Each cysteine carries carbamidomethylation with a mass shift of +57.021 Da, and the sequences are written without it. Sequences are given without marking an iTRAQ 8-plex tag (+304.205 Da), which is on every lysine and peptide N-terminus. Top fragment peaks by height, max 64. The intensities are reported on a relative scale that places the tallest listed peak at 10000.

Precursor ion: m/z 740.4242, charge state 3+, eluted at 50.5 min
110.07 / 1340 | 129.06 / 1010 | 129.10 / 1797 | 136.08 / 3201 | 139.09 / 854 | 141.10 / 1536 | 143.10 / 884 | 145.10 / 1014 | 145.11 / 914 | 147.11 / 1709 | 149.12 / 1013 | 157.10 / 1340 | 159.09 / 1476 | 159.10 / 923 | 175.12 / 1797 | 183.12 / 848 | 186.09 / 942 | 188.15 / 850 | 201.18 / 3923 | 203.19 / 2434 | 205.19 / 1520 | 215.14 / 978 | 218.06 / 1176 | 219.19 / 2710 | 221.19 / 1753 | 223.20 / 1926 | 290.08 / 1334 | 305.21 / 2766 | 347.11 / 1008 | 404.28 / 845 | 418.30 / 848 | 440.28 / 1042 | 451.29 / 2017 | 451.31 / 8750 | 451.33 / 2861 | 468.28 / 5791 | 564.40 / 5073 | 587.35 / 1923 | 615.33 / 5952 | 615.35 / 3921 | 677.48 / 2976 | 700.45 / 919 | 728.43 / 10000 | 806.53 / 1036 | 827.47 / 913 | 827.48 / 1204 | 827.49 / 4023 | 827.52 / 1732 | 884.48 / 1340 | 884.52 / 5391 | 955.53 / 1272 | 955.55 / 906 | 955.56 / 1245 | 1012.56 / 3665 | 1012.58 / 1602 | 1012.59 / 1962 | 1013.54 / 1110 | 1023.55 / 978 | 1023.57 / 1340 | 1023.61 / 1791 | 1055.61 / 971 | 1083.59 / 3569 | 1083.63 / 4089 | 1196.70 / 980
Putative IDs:
1) YFLVGAGAIGCELLK 99%
Modified residues: only the fixed ones | Elemental formula: C89[13C]14H167N23[15N]2O26S | Theoretical neutral mass: 2218.2645 Da | Error: -6.2 ppm | Backbone bonds with an ion: 13 of 14 | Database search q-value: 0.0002 | Order not fixed by the main ion series: G10-C11
Peak assignments: GA internal (129.06); VG-CO internal (129.10); immonium Y (136.08); VG internal (157.10); GC internal (218.06); CE internal (290.08); a1 (440.28); y1 (451.31); b1 (468.28); y2 (564.40); a2 (587.35); b2 (615.35); y3 (677.48); b3 (728.43); y4 (806.53); b4 (827.49); b5 (884.52); b6 (955.56); b7 (1012.58); y6 (1023.57); b8 (1083.63); b9 (1196.70)

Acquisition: The sample was obtained from Felis catus. Sample conditions: time: 7 days post-infection. The peptides come from proteins digested with trypsin. Spectra from TripleTOF 5600.